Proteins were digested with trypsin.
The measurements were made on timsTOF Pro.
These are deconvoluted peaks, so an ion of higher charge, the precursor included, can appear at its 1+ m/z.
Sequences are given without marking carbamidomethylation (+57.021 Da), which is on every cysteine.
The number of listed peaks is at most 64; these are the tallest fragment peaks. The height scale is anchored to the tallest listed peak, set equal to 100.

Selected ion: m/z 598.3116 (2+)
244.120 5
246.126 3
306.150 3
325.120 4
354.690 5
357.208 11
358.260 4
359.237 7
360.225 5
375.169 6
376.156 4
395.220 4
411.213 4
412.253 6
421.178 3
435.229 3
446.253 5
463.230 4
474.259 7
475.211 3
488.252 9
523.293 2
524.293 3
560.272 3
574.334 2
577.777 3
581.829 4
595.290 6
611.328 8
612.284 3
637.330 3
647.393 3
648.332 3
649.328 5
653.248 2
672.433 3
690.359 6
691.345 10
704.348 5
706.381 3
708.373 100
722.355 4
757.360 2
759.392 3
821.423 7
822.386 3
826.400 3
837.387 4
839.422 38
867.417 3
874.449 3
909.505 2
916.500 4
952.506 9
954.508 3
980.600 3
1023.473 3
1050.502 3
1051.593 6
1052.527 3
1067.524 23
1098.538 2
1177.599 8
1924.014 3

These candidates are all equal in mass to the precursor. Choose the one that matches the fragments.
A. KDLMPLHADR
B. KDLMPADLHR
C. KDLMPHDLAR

Choose C, KDLMPHDLAR. The b and y ion matches total 8 for A, 8 for B and 12 for C.

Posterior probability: 99%
Fragment ions: y3 +LAR = 359.237, y4 +D = 474.259, y5 +H = 611.328, y6 +P = 708.373, y6++ = 354.690, y7 +M = 839.422, y8 +L = 952.506, y9 +D = 1067.524, b3 +KDL = 357.208, b4 +M = 488.252, b6 +PH = 722.355, b7 +D = 837.387, y6-H2O = 690.359, y6-NH3 = 691.345, y7-H2O = 821.423, y7-NH3 = 822.386, y7-H2O++ = 411.213, y9-NH3 = 1050.502, b6-H2O = 704.348, internal PHDL = 463.230